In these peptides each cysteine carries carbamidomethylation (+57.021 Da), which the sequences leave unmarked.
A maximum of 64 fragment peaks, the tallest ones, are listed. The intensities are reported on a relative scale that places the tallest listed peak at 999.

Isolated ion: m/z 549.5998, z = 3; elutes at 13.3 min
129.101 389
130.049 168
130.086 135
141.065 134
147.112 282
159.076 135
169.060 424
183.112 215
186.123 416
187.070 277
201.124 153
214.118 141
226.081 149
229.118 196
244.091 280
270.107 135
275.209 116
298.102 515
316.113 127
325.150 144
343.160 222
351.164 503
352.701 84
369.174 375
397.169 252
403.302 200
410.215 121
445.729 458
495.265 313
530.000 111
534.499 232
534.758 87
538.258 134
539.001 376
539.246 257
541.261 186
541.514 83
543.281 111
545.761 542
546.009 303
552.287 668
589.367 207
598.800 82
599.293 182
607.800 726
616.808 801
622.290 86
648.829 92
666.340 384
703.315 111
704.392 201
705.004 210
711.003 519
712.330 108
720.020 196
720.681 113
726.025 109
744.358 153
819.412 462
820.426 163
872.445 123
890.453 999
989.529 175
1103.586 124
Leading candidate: EGEVENVADDADKKK
Conf.: high, 99%
Chemical formula: C67H111N19O29
Mass error: -1.2 ppm
Share of listed intensity explained: 64%
Cleavages seen: 12 of 14
Source protein: Heat shock protein 90 (hsp-90, Q18688)
Position in protein: 233-247
Species: Caenorhabditis elegans
Observed mass: 1645.778 Da
Order not shown by the fragments: E1-G2, A11-D12
Peak assignments: 129.101 -> y1-H2O | 130.086 -> y1-NH3 | 147.112 -> y1 | 159.076 -> a2 | 169.060 -> b2-H2O | 186.123 -> int NV-CO | 187.070 -> b2 | 201.124 -> int EV-CO | 214.118 -> int NV | 226.081 -> int EN-H2O | 229.118 -> int EV | 244.091 -> int EN | 275.209 -> y2 | 298.102 -> b3-H2O | 316.113 -> b3 | 325.150 -> int VEN-H2O | 343.160 -> int VEN | 352.701 -> y6 2+ | 397.169 -> b4-H2O | 403.302 -> y3 | 410.215 -> y7 2+ | 445.729 -> y8 2+ | 495.265 -> y9 2+ | 543.281 -> y10-H2O 2+ | 552.287 -> y10 2+ | 589.367 -> y5 | 607.800 -> y11-H2O 2+ | 616.808 -> y11 2+ | 666.340 -> y12 2+ | 704.392 -> y6 | 819.412 -> y7 | 872.445 -> y8-H2O | 890.453 -> y8 | 989.529 -> y9 | 1103.586 -> y10

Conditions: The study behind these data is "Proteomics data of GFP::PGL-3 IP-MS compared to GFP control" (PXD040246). Organism: Caenorhabditis elegans. The sample: material: embryos; treatment: heat stress (26 °C); extract: GFP-Trap immunoprecipitation. The proteins had been digested by trypsin. The mass spectrometer used was Orbitrap Exploris 480, with HCD as the fragmentation method.